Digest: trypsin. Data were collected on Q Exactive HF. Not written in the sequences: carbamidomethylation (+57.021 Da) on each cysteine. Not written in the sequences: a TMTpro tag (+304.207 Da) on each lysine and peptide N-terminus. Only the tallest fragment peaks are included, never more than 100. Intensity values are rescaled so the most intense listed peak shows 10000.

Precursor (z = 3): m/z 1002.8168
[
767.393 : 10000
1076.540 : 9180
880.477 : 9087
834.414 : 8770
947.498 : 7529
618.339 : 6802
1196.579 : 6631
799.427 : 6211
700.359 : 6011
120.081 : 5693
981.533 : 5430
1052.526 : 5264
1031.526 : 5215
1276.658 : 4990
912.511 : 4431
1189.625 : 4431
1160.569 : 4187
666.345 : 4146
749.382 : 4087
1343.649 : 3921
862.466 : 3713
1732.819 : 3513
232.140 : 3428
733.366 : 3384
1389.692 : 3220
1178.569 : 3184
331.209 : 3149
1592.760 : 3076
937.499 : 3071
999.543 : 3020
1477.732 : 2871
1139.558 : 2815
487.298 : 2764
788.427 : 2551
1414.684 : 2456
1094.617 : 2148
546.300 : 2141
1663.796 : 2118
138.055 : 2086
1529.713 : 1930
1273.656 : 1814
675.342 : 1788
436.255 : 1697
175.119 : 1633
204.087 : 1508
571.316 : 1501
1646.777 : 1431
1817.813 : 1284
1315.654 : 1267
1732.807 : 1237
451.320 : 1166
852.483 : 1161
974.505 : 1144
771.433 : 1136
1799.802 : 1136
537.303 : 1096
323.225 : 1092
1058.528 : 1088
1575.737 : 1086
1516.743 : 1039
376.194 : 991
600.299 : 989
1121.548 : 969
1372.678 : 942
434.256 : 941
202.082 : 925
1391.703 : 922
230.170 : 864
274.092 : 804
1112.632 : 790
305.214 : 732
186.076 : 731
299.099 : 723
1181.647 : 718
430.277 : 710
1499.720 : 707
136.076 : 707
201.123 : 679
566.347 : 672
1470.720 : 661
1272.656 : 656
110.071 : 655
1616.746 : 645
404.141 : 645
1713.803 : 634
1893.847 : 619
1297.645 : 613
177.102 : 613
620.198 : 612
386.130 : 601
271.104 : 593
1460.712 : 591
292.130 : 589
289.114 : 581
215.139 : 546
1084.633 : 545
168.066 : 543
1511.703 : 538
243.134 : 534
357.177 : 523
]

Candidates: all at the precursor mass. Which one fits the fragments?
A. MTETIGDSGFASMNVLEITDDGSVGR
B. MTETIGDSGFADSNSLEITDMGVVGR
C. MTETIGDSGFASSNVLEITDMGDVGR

B fits best. Count the b and y ions that match: 16 for A, 29 for B and 16 for C.

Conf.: confident
Identified fragments: 120.081 immonium F, 175.119 y1, 201.123 int(SL), 202.082 int(SN), 215.139 int(TI), 232.140 y2, 243.134 int(LE), 271.104 int(SNS-H2O), 289.114 int(SNS), 292.130 int(SGF), 305.214 whole tag, 331.209 y3, 404.141 int(DSNS), 430.277 y4, 436.255 b1, 487.298 y5, 537.303 b2, 618.339 y6, 666.345 b3, 733.366 y7, 749.382 b4-H2O, 767.393 b4, 834.414 y8, 852.483 a5, 862.466 b5-H2O, 880.477 b5, 937.499 b6, 947.498 y9, 1052.526 b7, 1058.528 y10-H2O, 1076.540 y10, 1121.548 b8-H2O, 1139.558 b8, 1178.569 b9-H2O, 1189.625 y11, 1196.579 b9, 1276.658 y12, 1315.654 a10, 1343.649 b10, 1372.678 y13-H2O, 1414.684 b11, 1460.712 y14-NH3, 1477.732 y14, 1511.703 b12-H2O, 1529.713 b12, 1575.737 y15-NH3, 1592.760 y15, 1616.746 b13, 1646.777 y16-NH3, 1663.796 y16, 1799.802 b15-H2O, 1817.813 b15